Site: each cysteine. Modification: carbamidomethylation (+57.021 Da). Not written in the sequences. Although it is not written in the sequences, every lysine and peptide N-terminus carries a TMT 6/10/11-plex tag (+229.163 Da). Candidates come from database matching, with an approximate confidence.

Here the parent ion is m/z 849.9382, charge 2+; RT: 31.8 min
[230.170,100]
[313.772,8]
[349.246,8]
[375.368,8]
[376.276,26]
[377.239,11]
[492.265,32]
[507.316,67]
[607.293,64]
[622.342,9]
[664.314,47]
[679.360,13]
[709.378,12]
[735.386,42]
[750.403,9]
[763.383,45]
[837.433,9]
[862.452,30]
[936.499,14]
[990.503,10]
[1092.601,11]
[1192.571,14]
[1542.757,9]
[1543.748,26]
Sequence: FDDGVVQSDMK - 0.99
Modified residues: only the fixed ones | Elemental formula: C68[13C]8H121N15[15N]2O24S | Calculated mass: 1697.8700 Da | Mass error: -4.8 ppm | Matched intensity: 88% | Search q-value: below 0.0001 | Taxon: Danio rerio
Fragment assignments: 230.17 is intact tag | 507.32 is y2 | 607.29 is b3 | 664.31 is b4 | 763.38 is b5 | 735.39 is a5 | 492.27 is b2 | 862.45 is b6 | 376.28 is y1 | 1192.57 is b9 | 936.50 is y6 | 709.38 is y4 | 1092.60 is y8 | 377.24 is b1 | 990.50 is b7 | 837.43 is y5 | 622.34 is y3 | 349.25 is a1

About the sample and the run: This sample is of Danio rerio origin. Sample details: material: testis; time: 21 days exposure. Proteolysis was carried out with trypsin. Source instrument: Q Exactive.